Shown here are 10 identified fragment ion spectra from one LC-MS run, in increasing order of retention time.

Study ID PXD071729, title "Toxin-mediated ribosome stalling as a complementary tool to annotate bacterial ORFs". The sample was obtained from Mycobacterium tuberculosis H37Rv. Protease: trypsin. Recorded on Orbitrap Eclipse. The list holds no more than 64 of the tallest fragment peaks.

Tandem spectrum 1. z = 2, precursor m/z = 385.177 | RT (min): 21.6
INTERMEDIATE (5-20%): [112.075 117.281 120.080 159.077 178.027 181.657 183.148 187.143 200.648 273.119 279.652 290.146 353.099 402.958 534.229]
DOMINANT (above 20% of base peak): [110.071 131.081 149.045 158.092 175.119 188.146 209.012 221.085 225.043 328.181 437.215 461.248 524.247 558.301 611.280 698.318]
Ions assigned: 175.119: y1, 611.280: y5, 524.247: y4, 437.215: y3, 158.092: y1-17, 698.318: y6, 131.081: a2, 159.077: b2, 273.119: y2-17, 290.146: y2, 120.080: Imm-F
Sequences that fit:
- ASSSFDR [99%]
Mods: none; Theoretical neutral mass: 768.3402 Da; Matched intensity: 40%; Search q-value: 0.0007; Species: Mycobacterium tuberculosis; Residues whose order the peaks leave open: none

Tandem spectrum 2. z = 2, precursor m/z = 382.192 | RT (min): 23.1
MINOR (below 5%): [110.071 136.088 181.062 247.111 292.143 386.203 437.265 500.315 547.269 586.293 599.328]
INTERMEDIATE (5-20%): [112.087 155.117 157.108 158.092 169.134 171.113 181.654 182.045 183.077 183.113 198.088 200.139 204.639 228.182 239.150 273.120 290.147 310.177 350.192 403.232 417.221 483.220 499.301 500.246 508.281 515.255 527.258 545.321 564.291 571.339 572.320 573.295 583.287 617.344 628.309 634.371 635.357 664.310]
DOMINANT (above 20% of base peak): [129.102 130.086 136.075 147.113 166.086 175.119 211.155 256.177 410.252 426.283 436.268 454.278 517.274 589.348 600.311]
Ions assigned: 600.311: y6-64, 517.274: y5, 175.119: y1, 183.113: b2-64, 664.310: y6, 500.246: y5-17, 157.108: y1-18, 350.192: parent-64^2, 158.092: y1-17, 112.087: Imm-R-17, 247.111: b2
Sequences that fit:
- VM[+15.9949]EAAAR [90%]
Mods: oxidation on M2; Theoretical neutral mass: 762.3694 Da; Matched intensity: 22%; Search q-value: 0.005; Species: Mycobacterium tuberculosis; Residues whose order the peaks leave open: E3-A6

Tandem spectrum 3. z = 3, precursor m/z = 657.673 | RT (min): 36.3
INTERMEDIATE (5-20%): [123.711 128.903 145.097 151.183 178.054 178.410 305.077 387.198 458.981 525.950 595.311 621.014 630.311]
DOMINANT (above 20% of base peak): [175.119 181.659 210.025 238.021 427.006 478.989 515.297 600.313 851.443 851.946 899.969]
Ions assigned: 600.313: y16^3, 899.969: y16^2, 851.946: y15^2+i, 175.119: y1, 515.297: y4, 851.443: y15^2, 387.198: y3, 630.311: y5, 145.097: a2
Sequences that fit:
- TAPPARPPSTDHIDKPDR [90%]
Mods: none; Theoretical neutral mass: 1969.9970 Da; Matched intensity: 51%; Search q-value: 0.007; Species: Mycobacterium tuberculosis; Residues whose order the peaks leave open: T1-A2, P4-I13, P16-D17

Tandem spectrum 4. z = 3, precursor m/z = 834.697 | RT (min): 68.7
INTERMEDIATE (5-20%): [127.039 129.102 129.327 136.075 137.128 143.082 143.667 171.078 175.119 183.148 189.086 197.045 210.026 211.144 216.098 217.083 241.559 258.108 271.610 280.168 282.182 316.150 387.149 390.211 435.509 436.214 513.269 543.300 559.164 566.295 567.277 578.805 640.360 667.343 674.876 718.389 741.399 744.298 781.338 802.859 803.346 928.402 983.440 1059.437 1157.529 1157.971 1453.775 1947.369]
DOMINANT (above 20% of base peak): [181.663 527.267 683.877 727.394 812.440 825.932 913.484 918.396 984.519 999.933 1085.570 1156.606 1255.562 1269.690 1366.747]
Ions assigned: 999.933: y18^2, 1255.562: y11, 918.396: y17^2, 802.859: y14^2, 928.402: y8, 387.149: b4-18, 175.119: y1, 1059.437: y9, 781.338: y7, 189.086: b2, 436.214: y4, 171.078: b2-18, 258.108: b3-18, 136.075: Imm-Y
Sequences that fit:
- STSEVYGSSPHDPVMFTEDSSSR [90%]
Mods: none; Theoretical neutral mass: 2501.0653 Da; Matched intensity: 20%; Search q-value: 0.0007; Species: Mycobacterium tuberculosis; Residues whose order the peaks leave open: S1-T2, S3-V5, G7-S9, P10-D12, P13-V14, T17-D19

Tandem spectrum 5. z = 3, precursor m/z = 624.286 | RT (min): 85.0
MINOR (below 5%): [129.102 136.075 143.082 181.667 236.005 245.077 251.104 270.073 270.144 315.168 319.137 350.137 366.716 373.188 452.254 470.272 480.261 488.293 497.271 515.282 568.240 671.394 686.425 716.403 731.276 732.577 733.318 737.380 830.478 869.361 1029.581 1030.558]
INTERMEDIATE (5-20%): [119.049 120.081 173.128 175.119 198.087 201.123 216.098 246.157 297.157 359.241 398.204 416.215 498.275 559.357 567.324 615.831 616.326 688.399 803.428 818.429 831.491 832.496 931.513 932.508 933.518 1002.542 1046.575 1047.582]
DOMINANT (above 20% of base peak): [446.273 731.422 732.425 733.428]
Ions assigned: 446.273: y4, 559.357: y5, 803.428: y7, 175.119: y1, 688.399: y6, 120.081: Imm-F, 359.241: y3, 246.157: y2, 136.075: Imm-Y, 143.082: b2, 568.240: b5
Sequences that fit:
- AAFDYADGGAEDELSIAR [99%]
Mods: none; Theoretical neutral mass: 1869.8381 Da; Matched intensity: 17%; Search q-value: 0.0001; Species: Mycobacterium tuberculosis; Residues whose order the peaks leave open: F3-Y5, A6-E11
Apparently also in the isolation window: SLNTVPFQIAR (2+), giving 201.123: b2, 315.168: b3, 416.215: b4, 515.282: b5, 731.422: y6

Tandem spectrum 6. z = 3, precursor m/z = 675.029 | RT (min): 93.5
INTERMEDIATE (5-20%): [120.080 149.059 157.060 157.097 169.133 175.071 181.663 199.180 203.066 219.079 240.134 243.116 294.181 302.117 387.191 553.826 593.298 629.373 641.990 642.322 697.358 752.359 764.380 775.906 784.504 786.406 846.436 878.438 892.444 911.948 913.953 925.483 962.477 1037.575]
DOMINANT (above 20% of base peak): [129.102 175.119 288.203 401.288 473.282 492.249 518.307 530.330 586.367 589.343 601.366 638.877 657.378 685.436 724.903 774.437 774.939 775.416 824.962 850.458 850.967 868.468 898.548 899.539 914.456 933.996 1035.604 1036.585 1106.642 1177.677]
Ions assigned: 724.903: y14^2, 868.468: y17^2, 129.102: a2, 774.939: y15^2+i, 774.437: y15^2, 898.548: y8, 685.436: y6, 824.962: y16^2, 1035.604: y9, 933.996: y18^2, 1106.642: y10, 175.119: y1, 586.367: y5, 473.282: y4, 1177.677: y11, 288.203: y2, 638.877: y12^2, 518.307: y9^2, 589.343: y11^2, 784.504: y7, 775.906: b16^2, 219.079: int MS, 157.097: b2, 553.826: y10^2, 925.483: y18-17^2
Sequences that fit:
- GVMSTVGDVAAHNVVLGQIR [99%]
Mods: none; Theoretical neutral mass: 2022.0680 Da; Matched intensity: 57%; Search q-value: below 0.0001; Residues whose order the peaks leave open: G1-V2, G7-D8, G17-Q18

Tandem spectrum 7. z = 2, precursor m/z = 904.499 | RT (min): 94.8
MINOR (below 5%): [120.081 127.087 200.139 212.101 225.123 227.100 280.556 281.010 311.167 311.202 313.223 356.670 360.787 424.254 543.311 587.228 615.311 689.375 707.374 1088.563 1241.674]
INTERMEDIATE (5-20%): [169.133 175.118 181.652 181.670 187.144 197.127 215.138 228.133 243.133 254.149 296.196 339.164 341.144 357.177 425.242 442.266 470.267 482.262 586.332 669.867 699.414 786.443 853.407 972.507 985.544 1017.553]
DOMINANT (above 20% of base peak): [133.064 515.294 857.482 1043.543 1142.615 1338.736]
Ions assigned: 1338.736: y14, 1043.543: y11, 1142.615: y12, 857.482: y9, 515.294: y5, 357.177: b4, 972.507: y10, 442.266: a5, 586.332: y6, 786.443: y8, 197.127: int PV, 339.164: b4-18, 215.138: a2, 669.867: y14^2, 296.196: int PVV, 175.118: y1, 169.133: int PV-28, 228.133: int LGG, 482.262: int PVVAD, 470.267: b5, 243.133: b2, 699.414: y7, 1241.674: y13, 225.123: b2-18
Sequences that fit:
- ELGGLPVVADASIAPGSVR [99%]
Mods: none; Theoretical neutral mass: 1806.9840 Da; Matched intensity: 71%; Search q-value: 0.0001; Species: Mycobacterium tuberculosis; Residues whose order the peaks leave open: E1-L2, P15-V18

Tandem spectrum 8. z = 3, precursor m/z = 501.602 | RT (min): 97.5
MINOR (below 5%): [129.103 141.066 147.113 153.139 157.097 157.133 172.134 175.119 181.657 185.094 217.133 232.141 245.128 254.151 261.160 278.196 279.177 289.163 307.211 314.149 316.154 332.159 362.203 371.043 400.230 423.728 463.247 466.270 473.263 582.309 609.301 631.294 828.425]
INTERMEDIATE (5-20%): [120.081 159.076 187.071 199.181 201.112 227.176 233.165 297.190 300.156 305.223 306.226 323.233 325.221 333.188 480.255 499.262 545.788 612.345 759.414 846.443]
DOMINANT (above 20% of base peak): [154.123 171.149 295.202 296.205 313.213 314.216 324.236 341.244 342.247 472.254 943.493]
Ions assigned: 472.254: y8^2, 943.493: y8, 120.081: Imm-F, 159.076: a2, 846.443: y7, 187.071: b2, 300.156: b3, 545.788: y9^2, 759.414: y6, 499.262: y4, 612.345: y5, 362.203: y3, 463.247: y8-18^2, 332.159: int FPS, 314.149: int FPS-18, 423.728: y7^2, 147.113: y1, 129.103: y1-18
Sequences that fit:
- DALLFPSFIHSQK [90%]
Mods: none; Theoretical neutral mass: 1501.7929 Da; Matched intensity: 23%; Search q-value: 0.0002; Species: Bos taurus; Residues whose order the peaks leave open: D1-A2, S11-Q12

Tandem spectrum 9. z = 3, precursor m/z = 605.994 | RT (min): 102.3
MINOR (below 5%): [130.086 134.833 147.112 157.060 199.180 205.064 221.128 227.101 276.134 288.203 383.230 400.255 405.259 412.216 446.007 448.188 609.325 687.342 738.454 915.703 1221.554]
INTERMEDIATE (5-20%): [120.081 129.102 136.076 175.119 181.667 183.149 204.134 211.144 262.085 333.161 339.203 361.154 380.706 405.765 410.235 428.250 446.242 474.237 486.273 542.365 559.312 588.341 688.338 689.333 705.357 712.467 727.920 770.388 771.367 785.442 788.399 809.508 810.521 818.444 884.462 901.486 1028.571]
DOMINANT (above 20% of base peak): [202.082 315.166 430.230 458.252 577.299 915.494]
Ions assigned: 915.494: y8, 430.230: y4, 458.252: y8^2, 577.299: y5, 315.166: b3, 202.082: b2, 183.149: int IP-28, 339.203: int PLQ, 788.399: b8, 705.357: y6, 688.338: y6-17, 771.367: b8-17, 818.444: y7, 689.333: b7, 1028.571: y9, 211.144: int IP, 120.081: Imm-F, 486.273: int PLQF, 204.134: y2, 428.250: b4, 770.388: b8-18, 129.102: y1-18, 361.154: int GM[+15.9949]GV, 262.085: int GM[+15.9949]G, 901.486: b9, 410.235: b4-18, 884.462: b9-17, 276.134: int QF, 412.216: y4-18, 687.342: y6-18, 130.086: y1-17, 205.064: int GM[+15.9949], 147.112: y1, 400.255: a4, 227.101: int PE
Sequences that fit:
- SNLIGM[+15.9949]GVIPLQFPEGK [99%]
Mods: oxidation on M6; Theoretical neutral mass: 1814.9601 Da; Matched intensity: 74%; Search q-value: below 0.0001; Species: Mycobacterium tuberculosis; Residues whose order the peaks leave open: S1-N2, G5-G7, P14-E15

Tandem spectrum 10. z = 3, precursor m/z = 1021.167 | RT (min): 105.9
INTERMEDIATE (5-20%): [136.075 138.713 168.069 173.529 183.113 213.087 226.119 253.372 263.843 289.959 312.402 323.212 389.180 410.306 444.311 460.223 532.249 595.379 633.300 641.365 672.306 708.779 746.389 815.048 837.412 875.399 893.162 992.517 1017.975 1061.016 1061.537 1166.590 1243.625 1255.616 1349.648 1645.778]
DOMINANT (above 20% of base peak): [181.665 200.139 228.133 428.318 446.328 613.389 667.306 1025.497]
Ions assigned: 1025.497: y18^2, 228.133: b2, 200.139: a2, 633.300: y5, 460.223: int PQYA, 226.119: int APG, 746.389: y6, 992.517: y8, 389.180: int PQY, 532.249: y4, 1061.016: y19^2, 1243.625: y11, 1166.590: b11, 136.075: Imm-Y, 323.212: b3-18
Sequences that fit:
- QVLPDPQYAPGYLNDFGGHFVITPEMR [90%]
Mods: none; Theoretical neutral mass: 3060.4804 Da; Matched intensity: 33%; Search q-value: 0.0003; Species: Mycobacterium tuberculosis; Residues whose order the peaks leave open: Q1-V2, L3-Y8, P10-G11, Y12-F16, G17-H19, F20-V21, P24-R27